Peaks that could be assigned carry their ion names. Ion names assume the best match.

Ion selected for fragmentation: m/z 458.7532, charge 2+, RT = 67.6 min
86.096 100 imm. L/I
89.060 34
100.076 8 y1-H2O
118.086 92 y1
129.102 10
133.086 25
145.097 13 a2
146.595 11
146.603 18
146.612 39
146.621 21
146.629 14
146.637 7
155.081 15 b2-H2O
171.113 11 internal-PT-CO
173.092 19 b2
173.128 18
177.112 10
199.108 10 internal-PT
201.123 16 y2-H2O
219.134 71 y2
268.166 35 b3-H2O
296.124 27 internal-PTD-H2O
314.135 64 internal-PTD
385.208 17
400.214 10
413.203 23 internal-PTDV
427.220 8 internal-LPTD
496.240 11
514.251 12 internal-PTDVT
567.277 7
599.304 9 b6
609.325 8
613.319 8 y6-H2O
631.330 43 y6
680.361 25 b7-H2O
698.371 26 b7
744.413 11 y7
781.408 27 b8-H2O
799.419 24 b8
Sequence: ATLPTDVTV [confident]
PTMs: none
Molecular formula: C40H69N9O15
Monoisotopic mass: 915.4913 Da
Mass error: +0.6 ppm
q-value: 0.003
Source protein: Centromere protein O (CENPO, Q9BU64)
Protein positions: 244-252
Measured neutral mass: 915.492 Da
Residues whose order the peaks leave open: A1-T2, P4-D6

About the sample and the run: Source species: Homo sapiens. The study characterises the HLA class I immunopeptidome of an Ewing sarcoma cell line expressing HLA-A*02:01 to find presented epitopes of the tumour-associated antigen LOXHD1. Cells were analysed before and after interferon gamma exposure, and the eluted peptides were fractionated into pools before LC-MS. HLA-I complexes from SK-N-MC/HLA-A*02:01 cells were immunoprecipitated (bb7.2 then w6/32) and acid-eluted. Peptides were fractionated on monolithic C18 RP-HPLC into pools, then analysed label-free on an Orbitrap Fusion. Experimental condition: run type: fraction series; strain: SK-N-MC expressing HLA-A*02:01; material: cells; health: Ewing sarcoma; treatment: interferon gamma; dose: 100 IU/mL; time: 24 h; extract: HLA class I peptides (bb7.2 immunoprecipitation); fraction: 7. Prep note: protease digestion skipped. These are HCD spectra acquired on Orbitrap Fusion.